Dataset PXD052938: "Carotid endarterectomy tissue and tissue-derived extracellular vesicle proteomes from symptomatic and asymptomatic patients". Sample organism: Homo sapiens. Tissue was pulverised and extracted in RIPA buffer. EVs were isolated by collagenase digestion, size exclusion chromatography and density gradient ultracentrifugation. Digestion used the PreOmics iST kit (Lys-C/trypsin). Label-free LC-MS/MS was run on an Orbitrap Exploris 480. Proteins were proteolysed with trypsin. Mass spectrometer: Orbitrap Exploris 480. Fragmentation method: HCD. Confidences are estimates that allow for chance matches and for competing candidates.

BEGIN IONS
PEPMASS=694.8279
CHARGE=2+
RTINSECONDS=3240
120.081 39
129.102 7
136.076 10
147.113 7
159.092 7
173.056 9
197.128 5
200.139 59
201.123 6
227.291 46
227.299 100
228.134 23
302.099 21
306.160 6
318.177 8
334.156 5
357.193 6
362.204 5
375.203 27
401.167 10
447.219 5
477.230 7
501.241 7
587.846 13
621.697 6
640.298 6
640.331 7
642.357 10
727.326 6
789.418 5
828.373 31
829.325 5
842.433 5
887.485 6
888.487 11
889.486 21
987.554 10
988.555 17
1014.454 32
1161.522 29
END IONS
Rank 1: NLFWTSYDTNK - 99%
Modified residues: none
Formula: C64H89N15O20
Theoretical neutral mass: 1387.6408 Da
Precursor mass error: +0.3 ppm
Explained intensity: 48%
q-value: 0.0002
Neutral mass: 1387.641 Da
Order taken from the database: N1-L2, T9-N10
Fragment matches: 147.113 -> y1; 362.204 -> y3; 477.230 -> y4; 640.298 -> y5; 727.326 -> y6; 828.373 -> y7; 1014.454 -> y8; 1161.522 -> y9; 228.134 -> b2; 375.203 -> b3; 129.102 -> y1-H2O; 357.193 -> b3-H2O; 200.139 -> a2; 306.160 -> internal FW-CO; 334.156 -> internal FW; 120.081 -> immonium F; 136.076 -> immonium Y; 159.092 -> immonium W